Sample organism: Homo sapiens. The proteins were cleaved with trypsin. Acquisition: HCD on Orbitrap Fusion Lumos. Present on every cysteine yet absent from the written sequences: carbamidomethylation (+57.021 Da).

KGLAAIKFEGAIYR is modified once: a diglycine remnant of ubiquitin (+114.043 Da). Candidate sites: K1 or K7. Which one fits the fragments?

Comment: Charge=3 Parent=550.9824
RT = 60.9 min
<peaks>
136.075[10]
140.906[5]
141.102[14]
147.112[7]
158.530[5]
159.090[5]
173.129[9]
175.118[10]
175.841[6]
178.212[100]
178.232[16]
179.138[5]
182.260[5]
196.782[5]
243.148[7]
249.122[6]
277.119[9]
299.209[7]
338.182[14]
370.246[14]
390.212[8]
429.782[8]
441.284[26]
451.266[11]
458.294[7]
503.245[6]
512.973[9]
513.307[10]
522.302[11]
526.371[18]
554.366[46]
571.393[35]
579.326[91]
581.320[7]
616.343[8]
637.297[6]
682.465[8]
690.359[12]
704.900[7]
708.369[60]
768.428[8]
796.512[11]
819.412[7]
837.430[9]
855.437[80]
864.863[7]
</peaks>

K7, not K1, is consistent with b4 at 370.246, b5 at 441.284 and b6 at 554.366. The modification sits at K7, so the peptide is KGLAAIK(gg)FEGAIYR.

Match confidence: 0.99
Peak identities:
175.118 y1 +R
338.182 y2 +Y
451.266 y3 +I
522.302 y4 +A
579.326 y5 +G
708.369 y6 +E
855.437 y7 +F
299.209 b3 +KGL
370.246 b4 +A
441.284 b5 +A
554.366 b6 +I
796.512 b7 +K(gg)
690.359 y6-H2O
837.430 y7-H2O
141.102 b3-H2O^2
526.371 a6
249.122 FE-CO internal
277.119 FE internal
390.212 K(gg)F internal
136.075 immonium Y